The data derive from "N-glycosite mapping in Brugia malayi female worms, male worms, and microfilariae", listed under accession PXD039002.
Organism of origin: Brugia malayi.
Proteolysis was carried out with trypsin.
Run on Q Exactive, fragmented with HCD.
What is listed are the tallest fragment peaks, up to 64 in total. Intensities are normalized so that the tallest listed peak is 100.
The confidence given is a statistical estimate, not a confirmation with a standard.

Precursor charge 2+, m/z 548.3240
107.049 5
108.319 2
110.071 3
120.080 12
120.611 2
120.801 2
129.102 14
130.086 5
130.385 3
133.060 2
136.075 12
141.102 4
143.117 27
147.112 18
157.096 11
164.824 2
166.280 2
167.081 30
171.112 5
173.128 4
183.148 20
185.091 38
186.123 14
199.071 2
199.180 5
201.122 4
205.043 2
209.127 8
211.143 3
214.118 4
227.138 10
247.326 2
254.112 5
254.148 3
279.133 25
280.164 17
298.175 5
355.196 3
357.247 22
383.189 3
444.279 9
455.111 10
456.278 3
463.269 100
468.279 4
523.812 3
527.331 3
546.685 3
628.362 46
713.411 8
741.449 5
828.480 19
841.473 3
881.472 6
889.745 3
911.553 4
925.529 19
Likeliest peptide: GLPSLPSSPIK (0.99)
Precursor error: -0.1 ppm
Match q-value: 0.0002
Source protein: non-specific serine/threonine protein kinase (bma-unc-22, A0A0K0JSP5)
Organism: Brugia malayi
Precursor neutral mass: 1094.633 Da
Order not shown by the fragments: G1-L2, P6-S7, P9-I10
Identified fragments:
y1	147.112
y3	357.247
y4	444.279
y6	628.362
y7	741.449
y8	828.480
y9	925.529
y9(2+)	463.269
b2	171.112
b4	355.196
b5	468.279
y1-H2O	129.102
y1-NH3	130.086
a2	143.117
int. PS-CO	157.096
int. PS-H2O	167.081
int. SL-CO	173.128
int. LP-CO	183.148
int. PS	185.091
int. SL	201.122
int. LP	211.143
int. LPS-H2O	280.164
int. LPS	298.175